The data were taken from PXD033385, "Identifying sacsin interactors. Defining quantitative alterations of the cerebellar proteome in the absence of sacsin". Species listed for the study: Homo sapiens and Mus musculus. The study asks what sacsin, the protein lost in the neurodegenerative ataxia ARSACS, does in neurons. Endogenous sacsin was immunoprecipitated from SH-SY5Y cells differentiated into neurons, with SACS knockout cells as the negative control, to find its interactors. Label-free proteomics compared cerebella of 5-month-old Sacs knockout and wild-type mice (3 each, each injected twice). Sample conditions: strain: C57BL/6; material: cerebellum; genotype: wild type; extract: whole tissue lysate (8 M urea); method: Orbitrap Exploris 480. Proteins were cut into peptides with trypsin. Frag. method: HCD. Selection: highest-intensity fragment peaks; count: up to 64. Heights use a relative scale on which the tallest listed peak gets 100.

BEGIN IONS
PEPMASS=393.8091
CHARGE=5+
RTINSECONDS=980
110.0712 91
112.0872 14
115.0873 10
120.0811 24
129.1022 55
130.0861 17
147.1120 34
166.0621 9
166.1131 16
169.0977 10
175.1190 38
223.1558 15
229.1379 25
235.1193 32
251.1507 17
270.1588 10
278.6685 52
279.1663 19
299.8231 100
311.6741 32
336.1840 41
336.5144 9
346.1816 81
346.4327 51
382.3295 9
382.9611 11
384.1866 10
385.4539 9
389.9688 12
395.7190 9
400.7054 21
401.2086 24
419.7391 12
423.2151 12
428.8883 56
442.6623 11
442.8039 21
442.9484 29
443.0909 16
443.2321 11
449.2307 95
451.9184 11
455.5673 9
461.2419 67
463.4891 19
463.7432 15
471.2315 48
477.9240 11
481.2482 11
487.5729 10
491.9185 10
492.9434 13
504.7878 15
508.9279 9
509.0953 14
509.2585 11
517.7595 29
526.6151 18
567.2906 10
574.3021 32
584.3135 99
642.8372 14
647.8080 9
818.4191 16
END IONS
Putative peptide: LARQDPHLHPENPERR (prob. 99%)
Modifications: none; Error: +0.1 ppm; Intensity explained: 55%; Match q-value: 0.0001; Source protein: Large ribosomal subunit protein bL28m (Mrpl28, Q9D1B9); Position in protein: 169-184; Measured neutral mass: 1964.009 Da
Peaks accounted for:
* 110.0712 = H immonium
* 112.0872 = R-NH3 immonium
* 166.1131 = y2(2+)
* 175.1190 = y1
* 223.1558 = internal HL-CO
* 235.1193 = internal PH
* 251.1507 = internal HL
* 270.1588 = y4-H2O(2+)
* 279.1663 = y4(2+)
* 299.8231 = y7(3+)
* 336.1840 = y5(2+)
* 400.7054 = y6(2+)
* 401.2086 = b7-NH3(2+)
* 428.8883 = y10(3+)
* 443.2321 = y3-NH3
* 449.2307 = y7(2+)
* 461.2419 = y11(3+)
* 471.2315 = internal ARQD
* 517.7595 = y8(2+)
* 567.2906 = b5-NH3
* 574.3021 = y9(2+)
* 584.3135 = b5
* 642.8372 = y10(2+)
* 818.4191 = b7